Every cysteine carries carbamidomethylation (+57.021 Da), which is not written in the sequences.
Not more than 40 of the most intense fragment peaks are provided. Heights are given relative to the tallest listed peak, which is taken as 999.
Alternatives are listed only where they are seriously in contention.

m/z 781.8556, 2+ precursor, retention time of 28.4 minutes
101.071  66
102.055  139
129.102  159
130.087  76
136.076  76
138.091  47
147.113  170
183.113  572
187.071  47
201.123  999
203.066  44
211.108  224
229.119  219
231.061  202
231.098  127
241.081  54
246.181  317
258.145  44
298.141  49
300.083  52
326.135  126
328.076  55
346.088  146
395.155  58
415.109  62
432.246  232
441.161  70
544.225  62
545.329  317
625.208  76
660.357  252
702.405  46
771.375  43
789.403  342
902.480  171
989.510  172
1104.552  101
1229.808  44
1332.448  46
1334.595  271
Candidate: EVDDDSIEDLGEVK
Certainty: near certain
Modified residues: none
Error: -1.8 ppm
Intensity explained: 75%
Protein: Density-regulated protein (DENR, O43583)
Precursor neutral mass: 1561.697 Da
Ions assigned: [(147.113, "y1 +K"), (246.181, "y2 +V"), (432.246, "y4 +GE"), (545.329, "y5 +L"), (660.357, "y6 +D"), (789.403, "y7 +E"), (902.480, "y8 +I"), (989.510, "y9 +S"), (1104.552, "y10 +D"), (1334.595, "y12 +DD"), (229.119, "b2 +EV"), (129.102, "y1-H2O"), (130.087, "y1-NH3"), (211.108, "b2-H2O"), (326.135, "b3-H2O"), (441.161, "b4-H2O"), (102.055, "a1"), (201.123, "a2"), (187.071, "GE internal"), (203.066, "DS internal"), (231.061, "DD internal"), (346.088, "DDD internal")]

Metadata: The sample is from Homo sapiens. Sample details: run type: fraction series; material: post-mortem brain tissue; clinical group: dementia; fraction: ERLIC fraction 21. Peptide fragmentation: HCD.